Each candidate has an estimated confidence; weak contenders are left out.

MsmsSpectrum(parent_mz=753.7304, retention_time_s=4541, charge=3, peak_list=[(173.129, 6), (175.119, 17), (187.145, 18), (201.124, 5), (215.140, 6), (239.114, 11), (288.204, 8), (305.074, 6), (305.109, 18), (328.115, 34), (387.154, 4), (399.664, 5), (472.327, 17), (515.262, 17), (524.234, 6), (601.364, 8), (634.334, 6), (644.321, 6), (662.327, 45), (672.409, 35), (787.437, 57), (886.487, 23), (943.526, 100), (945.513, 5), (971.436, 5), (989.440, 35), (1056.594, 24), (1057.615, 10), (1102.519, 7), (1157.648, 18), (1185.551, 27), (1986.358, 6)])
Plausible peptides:
1) HTLYFPDDITLGVDAEALIR [99%]
Molecular formula: C103H159N25O32
Monoisotopic mass: 2258.1583 Da
Precursor mass error: +4.9 ppm
Matched intensity: 89%
Backbone bonds with an ion: 14 of 19
Source protein: non-specific serine/threonine protein kinase (SMACR_00830, A0A8S8ZYZ7)
Organism: Sordaria macrospora
Precursor neutral mass: 2258.169 Da
Residues the ladder does not order: H1-T2, L3-Y4, P6-D8, A17-L18
What each peak is:
  175.12 y(1)
  187.15 int TL-CO
  215.14 int TL
  239.11 b(2)
  288.20 y(2)
  328.12 int PDD
  387.15 int DAEA
  472.33 y(4)
  515.26 b(4)
  601.36 y(5)
  634.33 a(5)
  644.32 b(5)-H2O
  662.33 b(5)
  672.41 y(6)
  787.44 y(7)
  886.49 y(8)
  943.53 y(9)
  971.44 b(8)-H2O
  989.44 b(8)
  1056.59 y(10)
  1102.52 b(9)
  1157.65 y(11)
  1185.55 b(10)-H2O

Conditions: Sample species: Sordaria macrospora. Sample conditions: genotype: wild type; medium: SWG medium. The enzyme used for digestion was trypsin. Acquisition: HCD on Q Exactive HF.